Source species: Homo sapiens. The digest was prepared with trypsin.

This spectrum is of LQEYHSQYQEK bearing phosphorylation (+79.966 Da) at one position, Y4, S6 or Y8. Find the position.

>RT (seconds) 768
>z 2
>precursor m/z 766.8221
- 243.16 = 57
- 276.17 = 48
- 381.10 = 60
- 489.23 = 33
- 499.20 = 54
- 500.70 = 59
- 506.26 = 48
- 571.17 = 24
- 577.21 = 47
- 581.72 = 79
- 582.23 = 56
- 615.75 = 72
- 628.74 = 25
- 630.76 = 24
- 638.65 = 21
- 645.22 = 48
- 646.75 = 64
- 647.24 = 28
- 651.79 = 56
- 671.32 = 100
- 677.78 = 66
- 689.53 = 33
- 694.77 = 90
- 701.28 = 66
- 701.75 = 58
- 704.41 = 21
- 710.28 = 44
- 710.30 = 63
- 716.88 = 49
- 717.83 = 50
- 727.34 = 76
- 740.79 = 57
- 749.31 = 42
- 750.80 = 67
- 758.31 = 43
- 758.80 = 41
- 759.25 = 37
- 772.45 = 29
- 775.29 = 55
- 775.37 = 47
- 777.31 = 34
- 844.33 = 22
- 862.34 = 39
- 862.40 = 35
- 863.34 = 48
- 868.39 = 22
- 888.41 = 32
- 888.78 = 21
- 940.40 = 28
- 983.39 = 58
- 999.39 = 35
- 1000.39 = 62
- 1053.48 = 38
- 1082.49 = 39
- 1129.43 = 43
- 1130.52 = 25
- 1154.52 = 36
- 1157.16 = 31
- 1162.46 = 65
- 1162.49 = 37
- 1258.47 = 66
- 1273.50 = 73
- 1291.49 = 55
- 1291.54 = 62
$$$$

site: Y8 | peptide: LQEYHSQY[Phospho]QEK. Compatible with y4 at 647.24 and y5 at 775.29: Y8. Not compatible: S6. Fits Y8, not Y4: b5 at 671.32, y5 at 775.29 and y6 at 862.34.

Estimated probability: 99%
Peak identities:
  581.72 y8^2
  647.24 y4
  671.32 b5
  701.28 y10-H2O^2
  710.28 y10^2
  717.83 precursor-H3PO4^2
  758.31 precursor-NH3^2
  775.29 y5
  844.33 y6-H2O
  862.34 y6
  868.39 b7-H2O
  999.39 y7
  1129.43 b8
  1162.46 y8
  1273.50 y9-H2O
  1291.49 y9